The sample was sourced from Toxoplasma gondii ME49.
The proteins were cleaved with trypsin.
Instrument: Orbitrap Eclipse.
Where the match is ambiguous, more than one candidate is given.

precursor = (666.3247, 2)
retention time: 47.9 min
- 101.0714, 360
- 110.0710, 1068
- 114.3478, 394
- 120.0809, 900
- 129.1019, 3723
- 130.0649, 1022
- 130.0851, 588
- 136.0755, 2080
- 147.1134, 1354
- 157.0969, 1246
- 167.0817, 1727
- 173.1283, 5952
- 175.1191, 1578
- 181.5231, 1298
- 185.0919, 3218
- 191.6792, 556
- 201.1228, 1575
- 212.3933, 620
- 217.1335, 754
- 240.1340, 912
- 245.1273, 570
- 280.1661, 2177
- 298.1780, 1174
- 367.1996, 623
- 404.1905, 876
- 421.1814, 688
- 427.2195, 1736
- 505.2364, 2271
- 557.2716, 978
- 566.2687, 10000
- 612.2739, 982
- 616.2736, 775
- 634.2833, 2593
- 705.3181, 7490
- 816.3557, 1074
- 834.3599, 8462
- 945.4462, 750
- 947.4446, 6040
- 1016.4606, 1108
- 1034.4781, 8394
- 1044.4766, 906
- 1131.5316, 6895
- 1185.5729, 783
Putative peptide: SLPSLEAETGGDR
Confidence: 99%
PTMs: none | Theoretical neutral mass: 1330.6365 Da | Share of listed intensity explained: 78% | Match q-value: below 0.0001 | Protein's organism: Toxoplasma gondii | Measured neutral mass: 1330.635 Da | Residues whose order the peaks leave open: S1-L2, G10-D12
Peaks accounted for:
mz,ion
175.1191,y1
404.1905,y4
505.2364,y5
634.2833,y6
705.3181,y7
834.3599,y8
947.4446,y9
1034.4781,y10
1131.5316,y11
566.2687,y11(2+)
201.1228,b2
298.1780,b3
616.2736,y6-18
816.3557,y8-18
1016.4606,y10-18
280.1661,b3-18
367.1996,b4-18
173.1283,a2
157.0969,internal-PS-28
167.0817,internal-PS-18
185.0919,internal-PS
427.2195,internal-PSLE